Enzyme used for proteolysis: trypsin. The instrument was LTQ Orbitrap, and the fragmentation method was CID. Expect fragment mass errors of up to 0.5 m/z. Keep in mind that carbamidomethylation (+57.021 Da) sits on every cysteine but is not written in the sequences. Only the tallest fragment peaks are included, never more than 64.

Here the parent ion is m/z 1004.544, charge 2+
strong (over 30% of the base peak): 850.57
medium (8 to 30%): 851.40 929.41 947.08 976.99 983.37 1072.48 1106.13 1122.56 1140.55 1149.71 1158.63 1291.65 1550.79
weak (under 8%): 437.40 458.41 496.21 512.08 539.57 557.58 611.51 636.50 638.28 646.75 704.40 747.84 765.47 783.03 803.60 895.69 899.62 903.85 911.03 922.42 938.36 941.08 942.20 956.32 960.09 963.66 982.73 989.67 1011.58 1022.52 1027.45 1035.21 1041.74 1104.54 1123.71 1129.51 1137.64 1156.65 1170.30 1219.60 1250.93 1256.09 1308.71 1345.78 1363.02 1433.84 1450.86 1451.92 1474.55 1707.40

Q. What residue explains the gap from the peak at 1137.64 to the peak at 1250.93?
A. Gap of 113.29 observed, consistent with residue mass 113.08 for leucine or isoleucine (L/I).

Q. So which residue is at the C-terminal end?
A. Proline (P).

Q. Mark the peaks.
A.
850.57 → y7
947.08 → b18(2+)
1158.63 → b12
1140.55 → b12-H2O
851.40 → y7 M+1
1550.79 → b16
458.41 → y3
1137.64 → y10
1450.86 → y13
963.66 → y8
1250.93 → y11
1345.78 → y12-H2O
1027.45 → b11-H2O

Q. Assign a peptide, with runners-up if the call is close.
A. TGGNVESILSSLPPVVRWP
Estimated confidence: 90%